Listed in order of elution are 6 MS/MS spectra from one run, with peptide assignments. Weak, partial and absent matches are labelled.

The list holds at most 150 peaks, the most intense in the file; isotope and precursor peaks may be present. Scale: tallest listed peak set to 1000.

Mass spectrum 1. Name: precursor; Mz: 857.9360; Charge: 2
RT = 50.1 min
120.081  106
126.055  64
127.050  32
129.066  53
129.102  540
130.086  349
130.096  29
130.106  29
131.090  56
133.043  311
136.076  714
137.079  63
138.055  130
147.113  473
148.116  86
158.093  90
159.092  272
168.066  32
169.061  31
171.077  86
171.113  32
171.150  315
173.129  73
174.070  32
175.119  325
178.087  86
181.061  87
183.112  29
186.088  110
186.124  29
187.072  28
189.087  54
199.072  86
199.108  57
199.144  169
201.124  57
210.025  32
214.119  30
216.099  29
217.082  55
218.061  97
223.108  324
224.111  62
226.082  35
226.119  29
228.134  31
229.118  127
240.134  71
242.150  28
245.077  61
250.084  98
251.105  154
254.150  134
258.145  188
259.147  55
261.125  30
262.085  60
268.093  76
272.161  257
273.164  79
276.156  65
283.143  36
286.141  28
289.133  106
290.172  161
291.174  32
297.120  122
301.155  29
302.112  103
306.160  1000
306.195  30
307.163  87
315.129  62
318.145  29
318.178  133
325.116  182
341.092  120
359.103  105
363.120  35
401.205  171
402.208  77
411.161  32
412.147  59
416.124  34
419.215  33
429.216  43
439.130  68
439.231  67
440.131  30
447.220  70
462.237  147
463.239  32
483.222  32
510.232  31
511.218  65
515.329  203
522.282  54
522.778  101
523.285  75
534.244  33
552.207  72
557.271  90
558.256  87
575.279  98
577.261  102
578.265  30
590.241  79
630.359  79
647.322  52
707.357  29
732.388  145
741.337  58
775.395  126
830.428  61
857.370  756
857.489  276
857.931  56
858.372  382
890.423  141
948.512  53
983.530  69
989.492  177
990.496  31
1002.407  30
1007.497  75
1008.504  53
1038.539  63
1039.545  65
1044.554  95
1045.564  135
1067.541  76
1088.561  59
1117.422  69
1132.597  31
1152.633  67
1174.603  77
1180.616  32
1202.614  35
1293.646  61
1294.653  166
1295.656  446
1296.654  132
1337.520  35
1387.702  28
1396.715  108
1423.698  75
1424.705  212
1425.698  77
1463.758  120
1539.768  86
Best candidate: VVEGQNVVDSIQQ(deam)GNK
Confidence in the match: 80%
Alternatives: VVEGQNVVDSIQQGN(deam)K - 15%
These differ only in where the modification sits.
From protein: peptidylprolyl isomerase (TDE_2391, Q73JM6)
Fragment annotation, assuming the first:
129.102 y1-18
130.086 y1-17
130.106 y1-18 13C
131.090 y1-17 13C
147.113 y1
148.116 y1 13C
171.150 a2
199.144 b2
301.155 y3-17
318.178 y3
447.220 y4
558.256 y5-17
575.279 y5
775.395 y7
857.931 precursor^2+
890.423 y8
989.492 y9
990.496 y9 13C
1088.561 y10

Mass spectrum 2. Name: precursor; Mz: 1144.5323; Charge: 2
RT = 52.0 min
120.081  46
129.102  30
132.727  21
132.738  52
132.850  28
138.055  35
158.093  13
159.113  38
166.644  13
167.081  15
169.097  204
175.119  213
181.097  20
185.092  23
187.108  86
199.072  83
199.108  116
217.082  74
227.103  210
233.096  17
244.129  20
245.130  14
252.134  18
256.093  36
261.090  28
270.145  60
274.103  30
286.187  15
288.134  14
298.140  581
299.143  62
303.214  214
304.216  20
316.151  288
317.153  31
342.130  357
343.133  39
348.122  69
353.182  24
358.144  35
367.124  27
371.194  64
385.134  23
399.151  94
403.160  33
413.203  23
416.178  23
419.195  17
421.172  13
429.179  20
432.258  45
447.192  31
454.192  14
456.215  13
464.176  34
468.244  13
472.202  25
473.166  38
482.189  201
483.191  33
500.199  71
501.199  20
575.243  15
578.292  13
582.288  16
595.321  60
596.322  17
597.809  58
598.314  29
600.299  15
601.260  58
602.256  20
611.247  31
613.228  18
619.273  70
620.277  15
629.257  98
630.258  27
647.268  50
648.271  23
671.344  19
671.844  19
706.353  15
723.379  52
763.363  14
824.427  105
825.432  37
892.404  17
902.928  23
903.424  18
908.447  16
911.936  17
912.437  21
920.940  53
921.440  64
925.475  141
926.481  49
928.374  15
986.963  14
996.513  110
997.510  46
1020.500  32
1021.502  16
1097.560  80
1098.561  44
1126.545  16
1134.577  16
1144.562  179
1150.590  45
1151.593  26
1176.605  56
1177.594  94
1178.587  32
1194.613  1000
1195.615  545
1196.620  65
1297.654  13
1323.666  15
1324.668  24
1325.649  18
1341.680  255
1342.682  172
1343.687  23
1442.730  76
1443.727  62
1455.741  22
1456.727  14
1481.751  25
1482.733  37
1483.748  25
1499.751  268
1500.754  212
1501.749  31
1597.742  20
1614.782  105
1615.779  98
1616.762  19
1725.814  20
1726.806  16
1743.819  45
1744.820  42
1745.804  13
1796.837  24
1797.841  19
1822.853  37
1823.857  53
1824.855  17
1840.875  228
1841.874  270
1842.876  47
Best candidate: VSEMPEDGTFPTATTQYEKR with an M+1 precursor
Confidence in the match: 99%
Matched intensity: 83% | From protein: Pyruvate ferredoxin/flavodoxin oxidoreductase family protein (TDE_0665, Q73PY0)
Fragment annotation:
120.081 imm F
158.093 y1-17
159.113 a2
169.097 b2-18
175.119 y1
181.097 internal PT-18
187.108 b2
199.072 internal SE-18
199.108 internal PT
217.082 internal SE
227.103 internal PE
233.096 internal EM-28
245.130 internal FP
252.134 internal PTA-18
256.093 internal DGT-18
261.090 internal EM
270.145 internal PTA
274.103 internal DGT
286.187 y2-17
298.140 b3-18
299.143 b3-18 13C
303.214 y2
304.216 y2 13C
316.151 b3
317.153 b3 13C
342.130 internal PED
343.133 internal PED 13C
348.122 internal SEM
358.144 internal EMP
371.194 internal PTAT
399.151 internal PEDG
403.160 internal QYE-18
419.195 a4
421.172 internal QYE
429.179 b4-18
432.258 y3
447.192 b4
500.199 internal PEDGT
501.199 internal PEDGT 13C
578.292 y4-17
595.321 y4
596.322 y4 13C
597.809 y10^2+
598.314 y10^2+ 13C
600.299 internal PTATTQ
647.268 internal PEDGTF
648.271 internal PEDGTF 13C
671.344 y11^2+
671.844 y11^2+ 13C
706.353 y5-17
723.379 y5
824.427 y6
825.432 y6 13C
908.447 y7-17
911.936 y16-18^2+
912.437 y16-18^2+ 13C
920.940 y16^2+
921.440 y16^2+ 13C
925.475 y7
926.481 y7 13C
928.374 b9-18
996.513 y8
997.510 y8 13C
1097.560 y9
1098.561 y9 13C
1176.605 y10-18
1177.594 y10-17
1194.613 y10
1195.615 y10 13C
1196.620 y10 13C2
1323.666 y11-18
1324.668 y11-18 13C
1341.680 y11
1342.682 y11 13C
1343.687 y11 13C2
1442.730 y12
1443.727 y12 13C
1481.751 y13-18
1482.733 y13-17
1483.748 y13-17 13C
1499.751 y13
1500.754 y13 13C
1501.749 y13 13C2
1597.742 y14-17
1614.782 y14
1615.779 y14 13C
1725.814 y15-18
1726.806 y15-18 13C
1743.819 y15
1744.820 y15 13C
1822.853 y16-18
1823.857 y16-17
1824.855 y16-17 13C
1840.875 y16
1841.874 y16 13C
1842.876 y16 13C2

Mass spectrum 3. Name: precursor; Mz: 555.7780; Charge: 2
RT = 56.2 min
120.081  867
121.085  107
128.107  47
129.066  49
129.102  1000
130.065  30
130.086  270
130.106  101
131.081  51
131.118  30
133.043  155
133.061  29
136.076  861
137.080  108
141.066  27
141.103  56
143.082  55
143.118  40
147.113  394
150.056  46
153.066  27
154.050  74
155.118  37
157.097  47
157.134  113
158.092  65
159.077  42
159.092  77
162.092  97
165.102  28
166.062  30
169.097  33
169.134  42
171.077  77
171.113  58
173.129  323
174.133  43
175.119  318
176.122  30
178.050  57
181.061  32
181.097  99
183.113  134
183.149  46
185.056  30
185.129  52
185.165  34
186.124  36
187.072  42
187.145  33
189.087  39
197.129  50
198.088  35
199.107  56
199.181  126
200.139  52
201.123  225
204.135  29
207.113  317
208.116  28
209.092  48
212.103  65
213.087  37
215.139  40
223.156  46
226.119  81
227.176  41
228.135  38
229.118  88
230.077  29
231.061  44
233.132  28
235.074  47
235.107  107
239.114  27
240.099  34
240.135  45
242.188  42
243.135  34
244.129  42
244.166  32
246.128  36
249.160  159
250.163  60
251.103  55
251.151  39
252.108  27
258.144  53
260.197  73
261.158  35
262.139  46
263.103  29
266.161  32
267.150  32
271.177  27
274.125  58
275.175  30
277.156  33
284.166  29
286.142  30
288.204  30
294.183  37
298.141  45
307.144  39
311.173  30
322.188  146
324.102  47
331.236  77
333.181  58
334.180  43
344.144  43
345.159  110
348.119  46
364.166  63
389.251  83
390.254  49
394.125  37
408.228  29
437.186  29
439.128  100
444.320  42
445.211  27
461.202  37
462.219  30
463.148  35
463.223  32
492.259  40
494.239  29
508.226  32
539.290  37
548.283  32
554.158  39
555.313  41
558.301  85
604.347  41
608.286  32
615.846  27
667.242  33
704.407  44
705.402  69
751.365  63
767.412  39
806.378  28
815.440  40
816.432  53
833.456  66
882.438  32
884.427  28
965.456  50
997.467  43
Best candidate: IN(deam)DYC(cam)LAIK
Confidence in the match: 98%
Matched intensity: 34% | From protein: Oligopeptide/dipeptide ABC transporter, periplasmic peptide-binding protein, putative (TDE_0985, Q73P15)
Fragment annotation:
129.102 y1-18
130.086 y1-17
130.106 y1-18 13C
133.043 imm C(cam)
136.076 imm Y
137.080 imm Y 13C
147.113 y1
201.123 a2
229.118 b2
242.188 y2-18
260.197 y2
331.236 y3
344.144 b3
345.159 internal C(cam)LA
394.125 internal N(deam)DY
437.186 internal YC(cam)L
439.128 internal DYC(cam)
444.320 y4
508.226 internal YC(cam)LA
554.158 internal N(deam)DYC(cam)
604.347 y5
667.242 b5
767.412 y6
882.438 y7
997.467 y8

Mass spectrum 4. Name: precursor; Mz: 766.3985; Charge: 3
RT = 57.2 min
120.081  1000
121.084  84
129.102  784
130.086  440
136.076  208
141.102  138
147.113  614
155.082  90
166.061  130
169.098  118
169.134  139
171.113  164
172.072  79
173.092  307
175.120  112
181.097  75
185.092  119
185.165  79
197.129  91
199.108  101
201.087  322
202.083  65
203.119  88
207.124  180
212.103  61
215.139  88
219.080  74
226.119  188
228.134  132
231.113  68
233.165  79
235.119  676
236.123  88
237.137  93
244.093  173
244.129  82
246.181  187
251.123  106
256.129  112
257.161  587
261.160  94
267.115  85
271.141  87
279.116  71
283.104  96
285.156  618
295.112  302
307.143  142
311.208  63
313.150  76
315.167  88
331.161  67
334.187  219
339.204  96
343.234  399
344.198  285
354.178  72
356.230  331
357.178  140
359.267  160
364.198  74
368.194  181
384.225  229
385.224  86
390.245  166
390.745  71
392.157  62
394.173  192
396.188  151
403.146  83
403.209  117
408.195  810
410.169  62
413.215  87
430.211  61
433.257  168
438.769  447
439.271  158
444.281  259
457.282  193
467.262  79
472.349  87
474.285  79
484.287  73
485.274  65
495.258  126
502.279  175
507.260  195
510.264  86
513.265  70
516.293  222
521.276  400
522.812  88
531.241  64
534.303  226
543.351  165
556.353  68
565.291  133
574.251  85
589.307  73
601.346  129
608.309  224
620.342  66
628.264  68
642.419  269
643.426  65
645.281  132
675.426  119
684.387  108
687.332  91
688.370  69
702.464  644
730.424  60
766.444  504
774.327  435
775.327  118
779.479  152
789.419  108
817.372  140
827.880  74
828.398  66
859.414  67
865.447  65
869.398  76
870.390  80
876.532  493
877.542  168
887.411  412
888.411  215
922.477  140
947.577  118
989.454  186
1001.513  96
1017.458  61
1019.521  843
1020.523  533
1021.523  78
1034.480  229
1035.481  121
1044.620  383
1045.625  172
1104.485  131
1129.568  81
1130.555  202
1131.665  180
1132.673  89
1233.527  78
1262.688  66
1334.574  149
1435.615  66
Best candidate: AESDKNEIFMSPAPHVVTPVK with an M+1 precursor
Confidence in the match: 99%
Matched intensity: 40% | From protein: Ion-translocating oxidoreductase complex subunit D (nqrB, Q73PG2)
Fragment annotation:
120.081 imm F
121.084 imm F 13C
129.102 y1-18
130.086 y1-17
147.113 y1
173.092 a2
201.087 b2
246.181 y2
256.129 internal SPA
313.150 internal SDK-18
331.161 internal SDK
334.187 internal PHV
343.234 y3
357.178 internal NEI
390.245 y7^2+
390.745 y7^2+ 13C
403.146 b4
403.209 internal PAPH
433.257 internal PHVV
438.769 y8^2+
439.271 y8^2+ 13C
444.281 y4
474.285 y9^2+
485.274 internal KNEI
502.279 internal PAPHV
522.812 y10^2+
531.241 b5
534.303 internal PHVVT
543.351 y5
601.346 internal PAPHVV
642.419 y6
643.426 y6 13C
645.281 b6
774.327 b7
775.327 b7 13C
779.479 y7
827.880 b15^2+
859.414 a8
869.398 b8-18
870.390 b8-17
876.532 y8
877.542 y8 13C
887.411 b8
888.411 b8 13C
1017.458 b9-17
1034.480 b9
1035.481 b9 13C
1044.620 y10
1045.625 y10 13C
1262.688 y12

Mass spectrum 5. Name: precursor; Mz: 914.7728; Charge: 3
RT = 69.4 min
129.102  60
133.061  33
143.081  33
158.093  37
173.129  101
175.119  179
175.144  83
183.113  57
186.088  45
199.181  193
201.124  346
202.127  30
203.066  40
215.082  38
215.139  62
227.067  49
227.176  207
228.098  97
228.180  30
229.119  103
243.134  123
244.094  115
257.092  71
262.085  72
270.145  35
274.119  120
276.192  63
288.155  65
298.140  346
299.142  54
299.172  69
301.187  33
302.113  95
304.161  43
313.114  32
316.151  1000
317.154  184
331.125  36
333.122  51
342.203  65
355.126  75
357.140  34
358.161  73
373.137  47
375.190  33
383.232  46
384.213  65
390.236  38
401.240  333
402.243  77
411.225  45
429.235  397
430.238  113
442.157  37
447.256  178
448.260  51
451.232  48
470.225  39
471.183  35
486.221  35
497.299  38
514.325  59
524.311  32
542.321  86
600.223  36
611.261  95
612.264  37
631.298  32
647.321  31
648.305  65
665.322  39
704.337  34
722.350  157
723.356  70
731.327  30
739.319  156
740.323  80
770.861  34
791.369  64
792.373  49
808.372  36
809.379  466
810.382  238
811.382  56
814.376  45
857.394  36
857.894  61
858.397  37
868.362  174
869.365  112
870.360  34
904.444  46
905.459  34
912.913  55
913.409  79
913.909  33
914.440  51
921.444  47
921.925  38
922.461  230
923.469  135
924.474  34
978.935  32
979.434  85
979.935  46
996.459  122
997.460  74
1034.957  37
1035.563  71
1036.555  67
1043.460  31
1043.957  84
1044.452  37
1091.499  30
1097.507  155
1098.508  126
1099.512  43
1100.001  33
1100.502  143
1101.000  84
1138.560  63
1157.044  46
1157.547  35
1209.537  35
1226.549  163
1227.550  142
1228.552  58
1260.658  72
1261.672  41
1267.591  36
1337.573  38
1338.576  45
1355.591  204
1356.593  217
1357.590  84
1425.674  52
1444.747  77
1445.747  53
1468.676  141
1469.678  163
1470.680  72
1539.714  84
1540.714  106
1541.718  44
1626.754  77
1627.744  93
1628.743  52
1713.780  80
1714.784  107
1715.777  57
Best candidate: ISDIILEDQ(deam)SSALEETKEQC(cam)FER with an M+1 precursor
Confidence in the match: 85%
Matched intensity: 64% | From protein: L-serine dehydratase (sdhA, Q73MK2)
Fragment annotation:
158.093 y1-17
173.129 a2
175.119 y1
183.113 b2-18
199.181 internal II-28
201.124 b2
202.127 b2 13C
203.066 internal SD
215.139 internal LE-28
227.176 internal II
228.180 internal II 13C
229.119 internal DI
243.134 internal LE
288.155 a3
298.140 b3-18
299.142 b3-18 13C
304.161 y2
316.151 b3
317.154 b3 13C
342.203 internal DII
358.161 internal LED
401.240 a4
402.243 a4 13C
411.225 b4-18
429.235 b4
430.238 b4 13C
451.232 y3
514.325 a5
524.311 b5-18
542.321 b5
611.261 y4
612.264 y4 13C
739.319 y5
740.323 y5 13C
857.394 y14^2+
857.894 y14^2+ 13C
858.397 y14^2+ 13C2
868.362 y6
869.365 y6 13C
912.913 y15-18^2+
913.409 y15-18^2+ 13C
913.909 y15-18^2+ 13C2
914.440 precursor^3+
979.434 y16^2+
979.935 y16^2+ 13C
996.459 y7
997.460 y7 13C
1043.957 y17^2+
1044.452 y17^2+ 13C
1097.507 y8
1098.508 y8 13C
1099.512 y8 13C2
1100.502 y18^2+
1101.000 y18^2+ 13C
1157.044 y19^2+
1157.547 y19^2+ 13C
1226.549 y9
1227.550 y9 13C
1228.552 y9 13C2
1337.573 y10-18
1338.576 y10-17
1355.591 y10
1356.593 y10 13C
1357.590 y10 13C2
1468.676 y11
1469.678 y11 13C
1470.680 y11 13C2
1539.714 y12
1540.714 y12 13C
1541.718 y12 13C2
1626.754 y13
1627.744 y13 13C
1628.743 y13 13C2
1713.780 y14
1714.784 y14 13C
1715.777 y14 13C2

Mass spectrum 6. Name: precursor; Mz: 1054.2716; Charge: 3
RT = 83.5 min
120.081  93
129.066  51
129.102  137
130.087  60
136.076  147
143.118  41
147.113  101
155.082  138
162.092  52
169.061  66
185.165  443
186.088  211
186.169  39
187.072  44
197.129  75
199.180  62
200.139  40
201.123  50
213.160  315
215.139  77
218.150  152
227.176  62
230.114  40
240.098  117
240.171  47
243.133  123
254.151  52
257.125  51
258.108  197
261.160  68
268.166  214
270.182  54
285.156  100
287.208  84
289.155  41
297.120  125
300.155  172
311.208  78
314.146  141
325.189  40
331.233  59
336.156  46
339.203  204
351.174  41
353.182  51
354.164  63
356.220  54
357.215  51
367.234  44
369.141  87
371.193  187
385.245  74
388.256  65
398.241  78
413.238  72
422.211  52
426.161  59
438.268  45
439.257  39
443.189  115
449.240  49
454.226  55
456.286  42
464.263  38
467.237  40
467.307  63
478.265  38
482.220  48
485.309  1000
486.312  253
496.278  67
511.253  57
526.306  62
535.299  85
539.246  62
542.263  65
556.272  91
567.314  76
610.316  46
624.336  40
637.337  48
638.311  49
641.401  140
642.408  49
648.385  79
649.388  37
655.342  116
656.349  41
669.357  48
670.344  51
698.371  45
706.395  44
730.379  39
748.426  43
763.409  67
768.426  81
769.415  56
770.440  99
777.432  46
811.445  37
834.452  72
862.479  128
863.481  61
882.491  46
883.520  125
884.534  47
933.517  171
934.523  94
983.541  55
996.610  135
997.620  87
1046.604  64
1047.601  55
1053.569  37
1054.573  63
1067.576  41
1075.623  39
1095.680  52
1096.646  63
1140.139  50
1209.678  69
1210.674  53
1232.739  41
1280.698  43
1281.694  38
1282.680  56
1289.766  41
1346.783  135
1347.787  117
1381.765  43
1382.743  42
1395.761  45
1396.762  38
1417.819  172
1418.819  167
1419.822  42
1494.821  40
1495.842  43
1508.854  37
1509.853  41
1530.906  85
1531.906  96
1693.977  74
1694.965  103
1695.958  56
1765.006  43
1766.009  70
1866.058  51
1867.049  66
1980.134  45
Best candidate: IVGQQELIEGILTAYIAGGHVLLEGVPGLAK with an M+2 precursor
Confidence in the match: 99%
Matched intensity: 65% | From protein: ATPase, AAA family (TDE_0319, Q73QX4)
Fragment annotation:
129.066 internal AG
129.102 y1-18
130.087 y1-17
136.076 imm Y
147.113 y1
155.082 internal PG
169.061 internal EG-18
185.165 a2
186.088 internal GQ
186.169 a2 13C
187.072 internal EG
197.129 internal VP
199.180 internal LI-28
200.139 y2-18
201.123 y2-17
213.160 b2
215.139 internal LT
218.150 y2
227.176 internal LI
230.114 internal QE-28
240.098 internal QE-18
243.133 internal EL
254.151 internal GVP
257.125 internal QQ
258.108 internal QE
268.166 internal PGL
270.182 b3
285.156 internal VGQ
300.155 internal IEG
314.146 internal GQQ
331.233 y3
336.156 internal TAY
339.203 internal PGLA
353.182 internal QEL-18
356.220 internal ELI
367.234 internal VPGL
371.193 internal QEL
385.245 internal GILT
388.256 y4
398.241 b4
413.238 internal LIEG
443.189 internal GQQE
449.240 internal LTAY
485.309 y5
486.312 y5 13C
637.337 b6-18
638.311 b6-17
641.401 y7
642.408 y7 13C
655.342 b6
656.349 b6 13C
768.426 b7
770.440 y8
883.520 y9
996.610 y10
997.620 y10 13C
1046.604 y21^2+
1067.576 b10
1095.680 y11
1232.739 y12
1289.766 y13
1346.783 y14
1347.787 y14 13C
1417.819 y15
1418.819 y15 13C
1419.822 y15 13C2
1530.906 y16
1531.906 y16 13C
1693.977 y17
1765.006 y18
1766.009 y18 13C
1866.058 y19
1867.049 y19 13C

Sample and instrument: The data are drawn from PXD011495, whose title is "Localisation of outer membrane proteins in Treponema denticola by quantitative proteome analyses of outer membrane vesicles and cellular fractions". The biological material was derived from Treponema denticola ATCC 35405. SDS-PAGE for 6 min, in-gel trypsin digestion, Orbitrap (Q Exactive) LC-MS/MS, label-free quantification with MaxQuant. Digestion was done with trypsin. Mass spectrometer: Q Exactive. Fragmentation method: HCD.